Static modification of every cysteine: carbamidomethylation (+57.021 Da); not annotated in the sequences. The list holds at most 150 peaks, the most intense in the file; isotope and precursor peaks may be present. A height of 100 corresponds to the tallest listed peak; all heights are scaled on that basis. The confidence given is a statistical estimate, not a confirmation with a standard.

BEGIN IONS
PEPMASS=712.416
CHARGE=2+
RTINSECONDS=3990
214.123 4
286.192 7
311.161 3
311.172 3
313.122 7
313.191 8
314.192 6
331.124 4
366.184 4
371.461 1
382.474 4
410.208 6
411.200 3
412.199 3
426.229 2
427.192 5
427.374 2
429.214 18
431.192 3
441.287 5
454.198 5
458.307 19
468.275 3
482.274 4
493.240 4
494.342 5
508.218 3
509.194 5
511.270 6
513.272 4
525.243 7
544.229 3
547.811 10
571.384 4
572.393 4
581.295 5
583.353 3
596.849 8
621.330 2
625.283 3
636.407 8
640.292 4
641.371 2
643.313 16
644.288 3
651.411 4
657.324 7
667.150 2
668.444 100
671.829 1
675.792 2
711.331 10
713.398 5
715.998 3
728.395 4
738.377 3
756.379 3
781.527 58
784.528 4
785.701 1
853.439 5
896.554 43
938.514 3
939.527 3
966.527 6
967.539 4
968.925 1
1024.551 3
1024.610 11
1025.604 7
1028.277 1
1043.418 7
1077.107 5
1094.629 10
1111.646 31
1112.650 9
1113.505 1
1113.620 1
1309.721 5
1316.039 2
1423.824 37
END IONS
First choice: VGGVSQDLPIGLLR
Confidence: secure, 99%
Alternative assignments: none
Modifications: none
Monoisotopic mass: 1422.8195 Da
Explained intensity: 60%
Cleavages seen: 7 of 13
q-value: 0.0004
Organism: Chlamydomonas reinhardtii
Order taken from the database: V1-V4, G11-R14
Peak labels: [(313.191, "b4"), (331.124, "internal SQD"), (441.287, "y4-NH3"), (458.307, "y4"), (547.811, "y10-NH3^2"), (571.384, "y5"), (596.849, "y11-H2O^2"), (651.411, "y6-NH3"), (668.444, "y6"), (728.395, "a8"), (738.377, "b8-H2O"), (756.379, "b8"), (781.527, "y7"), (853.439, "b9"), (896.554, "y8"), (966.527, "b10"), (967.539, "b10 13C"), (1024.610, "y9"), (1094.629, "y10-NH3"), (1111.646, "y10"), (1112.650, "y10 13C"), (1423.824, "precursor")]

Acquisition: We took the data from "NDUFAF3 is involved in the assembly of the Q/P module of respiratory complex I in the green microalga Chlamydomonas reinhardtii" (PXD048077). The specimen is from Chlamydomonas reinhardtii. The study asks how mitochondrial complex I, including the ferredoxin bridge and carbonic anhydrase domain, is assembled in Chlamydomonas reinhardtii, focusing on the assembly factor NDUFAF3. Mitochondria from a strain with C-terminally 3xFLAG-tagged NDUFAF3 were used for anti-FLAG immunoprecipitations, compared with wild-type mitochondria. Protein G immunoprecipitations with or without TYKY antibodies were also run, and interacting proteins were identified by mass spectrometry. The sample: material: purified mitochondria; extract: immunoprecipitation eluate. Peptides were generated by digestion with trypsin. Source instrument: Q Exactive.